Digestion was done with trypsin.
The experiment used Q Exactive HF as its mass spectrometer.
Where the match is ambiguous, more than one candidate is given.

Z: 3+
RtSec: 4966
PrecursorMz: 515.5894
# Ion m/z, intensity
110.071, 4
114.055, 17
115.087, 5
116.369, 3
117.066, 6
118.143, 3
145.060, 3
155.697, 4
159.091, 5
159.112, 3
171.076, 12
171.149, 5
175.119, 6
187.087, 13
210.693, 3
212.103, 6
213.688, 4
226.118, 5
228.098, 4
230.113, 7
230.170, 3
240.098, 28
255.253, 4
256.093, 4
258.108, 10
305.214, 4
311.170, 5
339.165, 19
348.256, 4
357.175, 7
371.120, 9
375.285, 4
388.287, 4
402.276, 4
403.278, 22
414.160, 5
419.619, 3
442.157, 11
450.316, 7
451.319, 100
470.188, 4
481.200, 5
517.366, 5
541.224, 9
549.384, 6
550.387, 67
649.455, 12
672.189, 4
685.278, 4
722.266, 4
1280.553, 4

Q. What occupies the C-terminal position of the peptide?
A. That is lysine (K).

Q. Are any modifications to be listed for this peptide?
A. Yes. The peptide carries the following: acetylation on the N-terminus, phosphorylation on S7 and a TMTpro tag on K12.

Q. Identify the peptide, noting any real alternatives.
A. [+42.0106]-AGSVADS[+79.9663]DAVVK[+304.2071]
Assignment confidence: very strong, 98%
Alternative assignments: none

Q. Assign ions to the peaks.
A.
- 114.055: b1
- 117.066: internal-GS-28
- 145.060: internal-GS
- 171.076: b2
- 230.113: a3
- 240.098: b3-18
- 258.108: b3
- 305.214: intact tag
- 339.165: b4-18
- 357.175: b4
- 451.319: y1
- 550.387: y2
- 649.455: y3

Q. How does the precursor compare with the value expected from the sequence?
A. Theoretical m/z 515.5891; mass error +0.5 ppm.

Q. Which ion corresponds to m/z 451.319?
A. The peak at m/z 451.319 is the ion y1, which here means the last residue (K), charge 1+.

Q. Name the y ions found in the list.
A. y1, y2 and y3.

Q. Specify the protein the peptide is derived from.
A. Galectin (Lgalsl, B4F7A3), residues 174 to 185.